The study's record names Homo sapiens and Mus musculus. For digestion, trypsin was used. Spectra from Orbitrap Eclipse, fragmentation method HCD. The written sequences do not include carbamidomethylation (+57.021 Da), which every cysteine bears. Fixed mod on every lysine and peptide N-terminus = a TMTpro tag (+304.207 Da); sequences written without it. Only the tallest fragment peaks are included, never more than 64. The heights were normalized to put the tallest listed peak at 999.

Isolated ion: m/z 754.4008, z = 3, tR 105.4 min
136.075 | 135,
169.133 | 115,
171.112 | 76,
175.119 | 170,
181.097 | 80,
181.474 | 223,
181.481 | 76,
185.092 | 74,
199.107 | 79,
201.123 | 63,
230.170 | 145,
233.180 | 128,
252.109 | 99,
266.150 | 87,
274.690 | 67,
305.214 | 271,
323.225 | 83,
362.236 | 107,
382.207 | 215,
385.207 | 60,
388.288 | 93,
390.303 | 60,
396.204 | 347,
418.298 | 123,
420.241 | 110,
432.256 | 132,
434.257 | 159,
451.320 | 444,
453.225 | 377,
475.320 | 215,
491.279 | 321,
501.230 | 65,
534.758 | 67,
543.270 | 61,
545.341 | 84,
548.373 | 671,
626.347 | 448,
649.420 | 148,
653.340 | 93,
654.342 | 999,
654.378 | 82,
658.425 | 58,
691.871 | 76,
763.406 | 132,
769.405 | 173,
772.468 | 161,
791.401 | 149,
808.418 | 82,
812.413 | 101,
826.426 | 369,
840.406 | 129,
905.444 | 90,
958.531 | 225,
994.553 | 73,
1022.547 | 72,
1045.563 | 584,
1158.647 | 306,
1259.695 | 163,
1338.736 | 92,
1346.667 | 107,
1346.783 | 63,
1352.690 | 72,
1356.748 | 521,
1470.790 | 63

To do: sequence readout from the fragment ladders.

The precursor ion at m/z 754.4008 carries charge 3+, so its neutral mass is 2260.181 Da.

y ladder from the C-terminus, baseline water + proton = 19.018:
y1 175.119: +156.101 = R
y 432.256: +257.137 = a gap that fits R + T (order open)
y 545.341: +113.085 = L/I
y 658.425: +113.084 = L/I
y 772.468: +114.043 = N
y 958.531: +186.063 = a gap that fits W, or A + D, or E + G (order open)
y 1045.563: +87.032 = S
y 1158.647: +113.084 = L/I
y 1259.695: +101.048 = T
y 1356.748: +97.053 = P
y 1470.790: +114.042 = N
Last y ion to MH+: 790.40 = a gap that this step does not resolve

b series | from N-terminus | start H+ (1.007):
b1 434.257: +433.250 = E with the terminal +304.21
b2 491.279: +57.022 = G
b3 654.342: +163.063 = Y
b4 791.401: +137.059 = H
b5 905.444: +114.043 = N

Sequence with mass gaps: EGYHNPTLS<gap 186.063>NLL<gap 257.137>R. Read L as L or I.

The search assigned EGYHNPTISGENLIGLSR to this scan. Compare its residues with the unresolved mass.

Gap 186.063 -> GE (186.064)
Gap 257.137 -> GLS (257.138)
Peptide mass: 2260.177 Da (calculated).

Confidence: 99%
Peak labels: 654.342 = b3 | 1045.563 = y10 | 1356.748 = y13 | 626.347 = a3 | 453.225 = b5²⁺ | 396.204 = b4²⁺ | 491.279 = b2 | 1158.647 = y11 | 305.214 = whole tag | 958.531 = y9 | 175.119 = y1 | 1259.695 = y12 | 772.468 = y7 | 434.257 = b1 | 791.401 = b4 | 136.075 = imm. Y | 432.256 = y4 | 763.406 = a4 | 252.109 = internal-HN | 1338.736 = y13-H2O | 905.444 = b5 | 545.341 = y5 | 181.097 = internal-PT-H2O | 199.107 = internal-PT | 171.112 = internal-IG | 201.123 = internal-IS | 1470.790 = y14 | 543.270 = b7-H2O²⁺ | 658.425 = y6